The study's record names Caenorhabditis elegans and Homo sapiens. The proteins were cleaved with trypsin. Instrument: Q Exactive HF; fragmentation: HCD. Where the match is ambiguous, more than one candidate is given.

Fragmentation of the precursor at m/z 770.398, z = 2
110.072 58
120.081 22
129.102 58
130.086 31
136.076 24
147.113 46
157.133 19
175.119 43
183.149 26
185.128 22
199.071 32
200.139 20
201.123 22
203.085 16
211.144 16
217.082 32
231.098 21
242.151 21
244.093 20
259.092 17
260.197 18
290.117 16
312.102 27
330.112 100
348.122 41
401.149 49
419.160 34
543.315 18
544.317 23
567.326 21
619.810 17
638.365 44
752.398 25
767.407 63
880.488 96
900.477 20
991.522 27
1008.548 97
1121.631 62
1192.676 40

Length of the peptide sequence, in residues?
A total of 13 residues.

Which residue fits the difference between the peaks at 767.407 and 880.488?
With a residue mass of 113.084, leucine or isoleucine (L/I) matches the gap of 113.081.

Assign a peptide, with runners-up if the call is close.
ESMALQLEATYRK - 99%

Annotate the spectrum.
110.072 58 ?
120.081 22 ?
129.102 58 y1-H2O
130.086 31 y1-NH3
136.076 24 immonium Y
147.113 46 y1
157.133 19 internal AL-CO
175.119 43 ?
183.149 26 ?
185.128 22 internal AL
199.071 32 b2-H2O
200.139 20 ?
201.123 22 ?
203.085 16 internal MA
211.144 16 ?
217.082 32 b2
231.098 21 ?
242.151 21 internal LQ
244.093 20 ?
259.092 17 ?
260.197 18 ?
290.117 16 internal SMA
312.102 27 ?
330.112 100 b3-H2O
348.122 41 b3
401.149 49 b4-H2O
419.160 34 b4
543.315 18 ?
544.317 23 ?
567.326 21 y4
619.810 17 ?
638.365 44 y5
752.398 25 ?
767.407 63 y6
880.488 96 y7
900.477 20 ?
991.522 27 y8-NH3
1008.548 97 y8
1121.631 62 y9
1192.676 40 y10

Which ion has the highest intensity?
The ion b3-H2O accounts for m/z 330.112: the first 3 residues (ESM), charge 1+ after loss of water.